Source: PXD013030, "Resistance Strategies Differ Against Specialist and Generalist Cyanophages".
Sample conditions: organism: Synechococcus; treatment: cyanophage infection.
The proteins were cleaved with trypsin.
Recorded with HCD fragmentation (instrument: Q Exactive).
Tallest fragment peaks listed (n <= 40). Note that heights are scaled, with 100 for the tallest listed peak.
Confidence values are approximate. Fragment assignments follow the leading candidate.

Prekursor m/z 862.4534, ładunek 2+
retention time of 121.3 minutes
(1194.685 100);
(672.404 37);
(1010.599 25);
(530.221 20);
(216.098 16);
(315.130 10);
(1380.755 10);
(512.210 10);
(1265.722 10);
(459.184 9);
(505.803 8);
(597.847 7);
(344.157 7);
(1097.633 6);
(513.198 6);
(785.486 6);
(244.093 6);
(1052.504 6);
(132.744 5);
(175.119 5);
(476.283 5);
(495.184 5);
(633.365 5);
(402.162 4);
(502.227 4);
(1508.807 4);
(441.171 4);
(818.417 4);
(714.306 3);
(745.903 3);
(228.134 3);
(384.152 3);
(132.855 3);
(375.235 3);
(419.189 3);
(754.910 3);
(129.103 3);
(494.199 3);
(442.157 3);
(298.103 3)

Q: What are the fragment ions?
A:
y1 175.119
y3 375.235
y4 476.283
y6 672.404
y7 785.486
y9 1010.599
y9++ 505.803
y10 1097.633
y11 1194.685
y11++ 597.847
y12 1265.722
y12++ 633.365
y13 1380.755
y14 1508.807
y14++ 754.910
b2 216.098
b3 344.157
b4 459.184
b5 530.221
b7 714.306
b10 1052.504
y14-H2O++ 745.903
b4-H2O 441.171
b4-NH3 442.157
b5-H2O 512.210
b5-NH3 513.198
a5 502.227
int. QD 244.093
int. QDA 315.130

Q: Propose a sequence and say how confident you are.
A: SQQDAPSPQLPVTTVR
How sure: very strong
Other possibilities: none

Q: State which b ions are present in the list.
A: b2, b3, b4, b5, b7 and b10.

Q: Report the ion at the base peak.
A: The signal at m/z 1194.685 corresponds to y11, namely the last 11 residues (PSPQLPVTTVR), charge 1+.

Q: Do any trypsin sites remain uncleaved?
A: The peptide contains none.